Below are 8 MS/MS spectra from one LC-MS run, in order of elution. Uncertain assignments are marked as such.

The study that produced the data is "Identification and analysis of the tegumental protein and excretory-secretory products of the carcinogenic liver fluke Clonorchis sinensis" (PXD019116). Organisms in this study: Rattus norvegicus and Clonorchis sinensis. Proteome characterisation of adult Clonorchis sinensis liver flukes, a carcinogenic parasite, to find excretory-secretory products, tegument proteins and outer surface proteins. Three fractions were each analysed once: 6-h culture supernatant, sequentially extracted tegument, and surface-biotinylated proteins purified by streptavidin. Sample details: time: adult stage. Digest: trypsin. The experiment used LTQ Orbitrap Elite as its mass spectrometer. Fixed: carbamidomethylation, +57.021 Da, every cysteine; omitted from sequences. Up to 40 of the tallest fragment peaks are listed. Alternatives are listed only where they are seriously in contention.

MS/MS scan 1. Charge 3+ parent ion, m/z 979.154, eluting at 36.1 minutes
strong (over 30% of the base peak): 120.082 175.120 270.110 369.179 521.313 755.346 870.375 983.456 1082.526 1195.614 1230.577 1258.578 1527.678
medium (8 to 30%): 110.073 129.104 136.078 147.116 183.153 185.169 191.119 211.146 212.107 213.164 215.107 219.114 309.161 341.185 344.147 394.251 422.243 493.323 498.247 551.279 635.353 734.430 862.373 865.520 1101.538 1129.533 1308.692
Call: FAGEGDREPGLEPGDVIIVIDEQAHDR isolated at M+1
Chance of being right: 0.99
Competing matches: -
PTMs: none
Peak labels:
110.073 → imm. H
120.082 → imm. F
175.120 → y1
191.119 → a2
219.114 → b2
270.110 → internal PGD
369.179 → internal PGDV
498.247 → y4
755.346 → y6
862.373 → b8
870.375 → y7
983.456 → y8
1082.526 → y9
1101.538 → a11
1129.533 → b11
1195.614 → y10
1230.577 → a12
1258.578 → b12
1308.692 → y11
1527.678 → b15

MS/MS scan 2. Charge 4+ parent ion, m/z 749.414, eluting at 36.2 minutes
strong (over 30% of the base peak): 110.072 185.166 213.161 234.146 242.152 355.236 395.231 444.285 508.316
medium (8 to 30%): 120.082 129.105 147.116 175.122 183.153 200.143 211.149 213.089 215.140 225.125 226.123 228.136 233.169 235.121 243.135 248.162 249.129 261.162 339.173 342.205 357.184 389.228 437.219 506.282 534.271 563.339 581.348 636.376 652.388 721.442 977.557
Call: VIEINLDKLEPHVN(+0.98)GPFTPDLAHPISK
Chance of being right: 0.45
Competing matches: VIEINLDKLEPHVNGPFTPDLAHPISK isolated at M+1 - 0.35; VIEIN(+0.98)LDKLEPHVNGPFTPDLAHPISK - 0.10
Peak labels, assuming the first:
110.072 → imm. H
120.082 → imm. F
147.116 → y1
185.166 → a2
213.161 → b2
234.146 → y2
342.205 → b3
437.219 → internal DLAH
444.285 → y4
534.271 → internal PDLAH
563.339 → y5-H2O
581.348 → y5
652.388 → y6
977.557 → y9

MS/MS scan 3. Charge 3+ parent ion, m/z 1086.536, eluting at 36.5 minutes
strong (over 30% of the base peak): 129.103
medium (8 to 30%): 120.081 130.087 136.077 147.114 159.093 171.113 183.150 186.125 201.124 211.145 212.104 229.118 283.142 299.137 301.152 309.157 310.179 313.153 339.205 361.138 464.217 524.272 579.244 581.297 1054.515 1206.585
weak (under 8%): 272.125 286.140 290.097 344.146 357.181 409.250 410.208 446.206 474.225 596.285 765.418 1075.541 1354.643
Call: DGKYDLDFKNPNSPPNTWISSDALGDVYK isolated at M+1
Chance of being right: 0.65
Competing matches: DGKYDLDFKNPN(+0.98)SPPNTWISSDALGDVYK - 0.10; DGKYDLDFKNPNSPPN(+0.98)TWISSDALGDVYK - 0.05; DGKYDLDFKN(+0.98)PNSPPNTWISSDALGDVYK - 0.05
Peak labels, assuming the first:
120.081 → imm. F
129.103 → y1-H2O
130.087 → y1-NH3
136.077 → imm. Y
147.114 → y1
159.093 → imm. W
272.125 → internal GDV
283.142 → b3-H2O
286.140 → internal LGD
290.097 → internal SSD
299.137 → internal PNS
301.152 → b3
309.157 → internal PPN
310.179 → y2
313.153 → internal PNT
344.146 → internal DLD
357.181 → internal DALG
361.138 → internal SSDA
409.250 → y3
410.208 → internal PPNT
446.206 → b4-H2O
464.217 → b4
524.272 → y4
579.244 → b5
581.297 → y5
596.285 → internal PPNTW
765.418 → y7
1054.515 → y10

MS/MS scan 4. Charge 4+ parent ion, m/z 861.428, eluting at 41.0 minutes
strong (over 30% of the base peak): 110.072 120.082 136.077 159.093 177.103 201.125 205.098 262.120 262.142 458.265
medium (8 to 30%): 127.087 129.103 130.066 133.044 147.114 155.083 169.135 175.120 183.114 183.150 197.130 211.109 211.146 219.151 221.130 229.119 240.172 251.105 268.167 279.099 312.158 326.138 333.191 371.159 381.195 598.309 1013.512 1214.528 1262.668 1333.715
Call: EVDYATGPIVWGEPGTN(+0.98)GQHAFYQLIHQGTR
Chance of being right: 0.50
Competing matches: EVDYATGPIVWGEPGTNGQHAFYQLIHQGTR isolated at M+1 - 0.05
Peak labels, assuming the first:
110.072 → imm. H
120.082 → imm. F
127.087 → internal GP-CO
136.077 → imm. Y
155.083 → internal GP
159.093 → imm. W
175.120 → y1
183.150 → internal PI-CO
201.125 → a2
211.109 → b2-H2O
211.146 → internal PI
229.119 → b2
251.105 → internal DY-CO
268.167 → internal GPI
279.099 → internal DY
326.138 → b3-H2O
333.191 → y3
371.159 → internal PGTN(+0.98)
598.309 → y5
1013.512 → y18^2
1262.668 → y10
1333.715 → y11

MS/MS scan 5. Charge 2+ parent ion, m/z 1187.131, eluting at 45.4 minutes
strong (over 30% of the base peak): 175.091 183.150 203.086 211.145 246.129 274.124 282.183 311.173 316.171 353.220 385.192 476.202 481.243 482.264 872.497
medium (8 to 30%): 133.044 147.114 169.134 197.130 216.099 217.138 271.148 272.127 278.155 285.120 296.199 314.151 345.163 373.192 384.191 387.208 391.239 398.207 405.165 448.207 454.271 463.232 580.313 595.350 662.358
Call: AMICIVTNPVNSTVPIAAEIMK isolated at M+1
Chance of being right: 0.60
Competing matches: AMICIVTN(+0.98)PVNSTVPIAAEIMK - 0.15; AMICIVTNPVN(+0.98)STVPIAAEIMK - 0.15
Peak labels, assuming the first:
133.044 → imm. C(cam)
147.114 → y1
175.091 → a2
203.086 → b2
272.127 → internal AAE
278.155 → y2
282.183 → internal PIA
311.173 → internal NPV
316.171 → b3
353.220 → internal PIAA
373.192 → internal CIV
387.208 → internal ICI
391.239 → y3
398.207 → internal PVNS
405.165 → internal MIC
448.207 → a4
476.202 → b4
482.264 → internal PIAAE
595.350 → internal PIAAEI
662.358 → y6
872.497 → y8

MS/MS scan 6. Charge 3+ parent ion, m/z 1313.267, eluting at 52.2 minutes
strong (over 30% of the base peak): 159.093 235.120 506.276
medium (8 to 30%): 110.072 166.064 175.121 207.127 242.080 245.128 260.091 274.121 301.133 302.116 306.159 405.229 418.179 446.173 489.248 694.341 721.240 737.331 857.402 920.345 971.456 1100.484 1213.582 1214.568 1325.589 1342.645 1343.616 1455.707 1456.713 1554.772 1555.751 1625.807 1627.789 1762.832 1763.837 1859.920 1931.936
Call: GSDWLGDQDAIHYMCEQAPHAVIELENYGMPFSR isolated at M+1
Chance of being right: 0.80
Competing matches: -
Peak labels:
110.072 → imm. H
159.093 → imm. W
175.121 → y1
207.127 → internal PH-CO
235.120 → internal PH
242.080 → b3-H2O
245.128 → y2-NH3
260.091 → b3
274.121 → internal DW-CO
301.133 → internal HY
302.116 → internal DW
306.159 → internal APH
405.229 → internal PHAV
446.173 → b4
489.248 → y4-NH3
506.276 → y4
694.341 → y6
857.402 → y7
971.456 → y8
1100.484 → y9
1213.582 → y10
1325.589 → y11-NH3
1342.645 → y11
1455.707 → y12
1456.713 → y12 iso1
1554.772 → y13
1625.807 → y14
1762.832 → y15
1763.837 → y15 iso1
1859.920 → y16

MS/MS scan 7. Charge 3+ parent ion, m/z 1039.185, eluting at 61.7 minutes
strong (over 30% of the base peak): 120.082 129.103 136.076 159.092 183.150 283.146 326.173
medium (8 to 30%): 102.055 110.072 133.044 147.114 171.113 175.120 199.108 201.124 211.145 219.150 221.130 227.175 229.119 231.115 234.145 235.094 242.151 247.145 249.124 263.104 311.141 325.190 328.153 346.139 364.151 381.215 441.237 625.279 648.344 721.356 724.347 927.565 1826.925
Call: FYPLDFTFVCPTELIAFSDKVDEFSK
Chance of being right: 0.60
Competing matches: -
Peak labels:
102.055 → imm. E
120.082 → imm. F
129.103 → y1-H2O
133.044 → imm. C(cam)
136.076 → imm. Y
147.114 → y1
234.145 → y2
283.146 → a2
311.141 → b2
326.173 → internal PLD
328.153 → internal PTE
346.139 → internal DFT-H2O
364.151 → internal DFT
381.215 → y3
441.237 → internal PTEL
625.279 → y5
721.356 → internal PLDFTF
724.347 → y6

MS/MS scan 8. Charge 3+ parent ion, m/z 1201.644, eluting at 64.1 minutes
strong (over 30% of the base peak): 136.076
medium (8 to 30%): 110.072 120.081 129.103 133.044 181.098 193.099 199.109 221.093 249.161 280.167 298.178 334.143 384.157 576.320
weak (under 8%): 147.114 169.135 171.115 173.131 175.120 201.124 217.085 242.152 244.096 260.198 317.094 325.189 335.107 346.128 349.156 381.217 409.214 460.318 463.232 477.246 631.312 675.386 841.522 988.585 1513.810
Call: GYYIQPTVFADVTDEMVIAKEEIFGPVQSILK isolated at M+2
Chance of being right: 0.55
Competing matches: -
Peak labels:
120.081 → imm. F
129.103 → y1-H2O
136.076 → imm. Y
147.114 → y1
171.115 → internal PT-CO
173.131 → internal TV-CO
181.098 → internal PT-H2O
193.099 → a2
199.109 → internal PT
201.124 → internal TV
217.085 → internal TD
221.093 → b2
242.152 → internal IQ
260.198 → y2
280.167 → internal PTV-H2O
298.178 → internal PTV
325.189 → internal PVQ
334.143 → internal FAD
346.128 → internal TDE
384.157 → b3
460.318 → y4
631.312 → internal PTVFAD
841.522 → y8
988.585 → y9